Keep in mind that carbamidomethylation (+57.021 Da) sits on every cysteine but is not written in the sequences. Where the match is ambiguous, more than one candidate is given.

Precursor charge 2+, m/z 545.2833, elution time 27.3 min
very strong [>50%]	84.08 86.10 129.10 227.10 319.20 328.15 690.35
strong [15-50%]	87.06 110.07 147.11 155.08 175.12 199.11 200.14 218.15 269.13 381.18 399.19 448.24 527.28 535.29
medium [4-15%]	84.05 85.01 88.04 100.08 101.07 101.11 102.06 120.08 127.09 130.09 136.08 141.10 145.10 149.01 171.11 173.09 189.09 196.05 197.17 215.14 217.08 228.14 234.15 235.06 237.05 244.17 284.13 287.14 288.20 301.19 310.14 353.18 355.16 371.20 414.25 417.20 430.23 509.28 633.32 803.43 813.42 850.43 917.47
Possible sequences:
1. ATNIGSEEIR [99%]
Modified residues: none
Matched intensity: 25%
Bonds covered: 6 of 9
Source protein: Cell shape-determining protein MreB (mreB, Q1PZZ1)
Protein positions: 249-258
Neutral mass: 1088.552 Da
Matched peaks: y1 175.12 | y2 288.20 | y5 633.32 | y6 690.35 | y7 803.43 | y8 917.47 | b2 173.09 | b3 287.14 | b2-H2O 155.08 | b3-H2O 269.13 | a2 145.10 | immonium E-H2O 84.05 | immonium L/I 86.10 | immonium N 87.06 | immonium E 102.06

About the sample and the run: Species in the dataset: Candidatus Kuenenia stuttgartensis and Candidatus Brocadia sapporoensis. Sample details: material: enrichment culture biomass. The sample was digested using trypsin. MS/MS on Q Exactive, fragmentation by HCD.